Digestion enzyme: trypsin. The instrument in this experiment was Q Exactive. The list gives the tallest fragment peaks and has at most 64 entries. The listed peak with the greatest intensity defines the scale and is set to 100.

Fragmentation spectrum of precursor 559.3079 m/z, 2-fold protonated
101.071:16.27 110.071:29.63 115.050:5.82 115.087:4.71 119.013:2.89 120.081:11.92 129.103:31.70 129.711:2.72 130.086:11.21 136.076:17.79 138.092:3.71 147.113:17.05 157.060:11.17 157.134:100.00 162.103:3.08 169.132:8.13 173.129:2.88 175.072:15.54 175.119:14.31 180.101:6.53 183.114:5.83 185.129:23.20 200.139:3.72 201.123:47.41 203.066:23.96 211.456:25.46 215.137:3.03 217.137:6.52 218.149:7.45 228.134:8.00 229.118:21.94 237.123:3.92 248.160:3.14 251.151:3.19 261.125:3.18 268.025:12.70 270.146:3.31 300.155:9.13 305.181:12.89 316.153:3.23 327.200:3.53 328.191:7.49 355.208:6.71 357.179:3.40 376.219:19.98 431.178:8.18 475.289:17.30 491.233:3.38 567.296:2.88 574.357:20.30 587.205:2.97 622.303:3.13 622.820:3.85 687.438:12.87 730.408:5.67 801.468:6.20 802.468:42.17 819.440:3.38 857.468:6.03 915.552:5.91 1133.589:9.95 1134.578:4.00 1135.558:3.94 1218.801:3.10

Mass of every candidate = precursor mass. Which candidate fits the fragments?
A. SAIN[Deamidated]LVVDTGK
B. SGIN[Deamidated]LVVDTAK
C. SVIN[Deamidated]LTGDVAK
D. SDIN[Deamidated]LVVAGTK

Answer: D, SDIN[Deamidated]LVVAGTK. The b and y ions that match come to 2 for A, 2 for B, 2 for C and 12 for D.

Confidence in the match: 99%
Assignments: 802.468 y8, 129.103 y1-H2O, 203.066 b2, 574.357 y6, 376.219 y4, 475.289 y5, 147.113 y1, 175.072 a2, 305.181 y3, 687.438 y7, 130.086 y1-NH3, 431.178 b4, 228.134 internal VAG, 915.552 y9, 316.153 b3, 248.160 y2